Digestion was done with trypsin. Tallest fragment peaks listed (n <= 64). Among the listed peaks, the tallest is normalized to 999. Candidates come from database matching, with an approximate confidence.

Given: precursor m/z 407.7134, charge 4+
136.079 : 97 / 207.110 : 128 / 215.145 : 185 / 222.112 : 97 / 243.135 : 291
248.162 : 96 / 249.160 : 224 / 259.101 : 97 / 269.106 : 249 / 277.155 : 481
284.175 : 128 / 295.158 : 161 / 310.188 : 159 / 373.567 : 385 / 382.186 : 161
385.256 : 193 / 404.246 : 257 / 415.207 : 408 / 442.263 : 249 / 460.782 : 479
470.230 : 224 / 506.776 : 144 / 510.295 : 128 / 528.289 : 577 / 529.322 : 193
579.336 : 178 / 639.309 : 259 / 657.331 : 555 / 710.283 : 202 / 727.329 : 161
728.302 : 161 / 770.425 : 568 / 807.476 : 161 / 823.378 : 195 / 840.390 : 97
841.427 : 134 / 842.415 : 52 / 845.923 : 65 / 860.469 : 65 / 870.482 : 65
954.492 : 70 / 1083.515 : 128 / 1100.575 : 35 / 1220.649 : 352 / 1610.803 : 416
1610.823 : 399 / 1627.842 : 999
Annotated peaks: 284.175 y_2 +HK, 415.207 y_3 +M, 528.289 y_4 +I, 657.331 y_5 +E, 770.425 y_6 +L, 442.263 y_7++ +L, 506.776 y_8++ +E, 1100.575 b_9, 639.309 y_5-H2O, 470.230 b_4-NH3, 727.329 b_6-H2O, 728.302 b_6-NH3, 840.390 b_7-H2O, 954.492 b_8-NH3, 1083.515 b_9-NH3, 1627.842 p, 382.186 internal IMH
Sequence: QKTEEELLEIMHK, firm, 99%
Modifications: none; Formula: C70H118N18O24S; Precursor error: -2.6 ppm; Backbone bonds with an ion: 7 of 12; Measured neutral mass: 1626.824 Da